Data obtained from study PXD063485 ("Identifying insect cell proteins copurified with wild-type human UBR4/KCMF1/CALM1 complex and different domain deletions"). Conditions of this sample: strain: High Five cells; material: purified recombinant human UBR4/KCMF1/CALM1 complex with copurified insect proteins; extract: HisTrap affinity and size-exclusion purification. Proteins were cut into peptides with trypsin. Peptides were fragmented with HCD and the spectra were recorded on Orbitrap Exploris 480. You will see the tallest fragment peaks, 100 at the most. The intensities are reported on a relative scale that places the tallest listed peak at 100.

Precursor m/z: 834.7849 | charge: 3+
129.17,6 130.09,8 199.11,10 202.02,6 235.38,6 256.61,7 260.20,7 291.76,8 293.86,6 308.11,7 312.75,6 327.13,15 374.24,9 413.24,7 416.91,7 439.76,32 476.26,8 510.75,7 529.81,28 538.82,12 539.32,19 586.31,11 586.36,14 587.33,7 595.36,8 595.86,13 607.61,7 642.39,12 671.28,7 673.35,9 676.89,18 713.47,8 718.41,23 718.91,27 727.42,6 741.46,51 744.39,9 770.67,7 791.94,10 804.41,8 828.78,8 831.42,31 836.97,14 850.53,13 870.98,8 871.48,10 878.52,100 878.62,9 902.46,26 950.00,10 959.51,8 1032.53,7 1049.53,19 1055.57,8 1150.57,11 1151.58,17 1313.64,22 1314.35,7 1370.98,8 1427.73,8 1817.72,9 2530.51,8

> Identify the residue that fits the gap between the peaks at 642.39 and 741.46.
Gap of 99.07 observed, consistent with residue mass 99.07 for valine (V).

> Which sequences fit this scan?
SVRSIVVHPTLYTFASASPDNIK, 99%

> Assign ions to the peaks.
130.09 -> y1-NH3 | 199.11 -> internal-PT | 260.20 -> y2 | 327.13 -> internal-PDN | 374.24 -> y3 | 439.76 -> b8^2 | 529.81 -> b10-H2O^2 | 538.82 -> b10^2 | 586.31 -> y5 | 586.36 -> b11-H2O^2 | 595.36 -> b11^2 | 642.39 -> b6 | 673.35 -> y6 | 676.89 -> b12^2 | 713.47 -> a7 | 718.41 -> b13-H2O^2 | 718.91 -> b13-NH3^2 | 727.42 -> b13^2 | 741.46 -> b7 | 744.39 -> y7 | 791.94 -> b14-H2O^2 | 804.41 -> y15-NH3^2 | 828.78 -> precursor-H2O^3 | 831.42 -> y8 | 850.53 -> a8 | 870.98 -> b16-H2O^2 | 871.48 -> b16-NH3^2 | 878.52 -> b8 | 902.46 -> y9 | 950.00 -> b18-H2O^2 | 1049.53 -> y10 | 1150.57 -> y11 | 1313.64 -> y12

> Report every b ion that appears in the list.
b6, b7, b8, b10, b11, b12 and b13.

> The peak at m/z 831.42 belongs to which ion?
Peak m/z 831.42 -> y8: the last 8 residues (SASPDNIK), charge 1+.

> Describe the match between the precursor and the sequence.
Referenced to the computed m/z of 834.7832, the error is +2.0 ppm.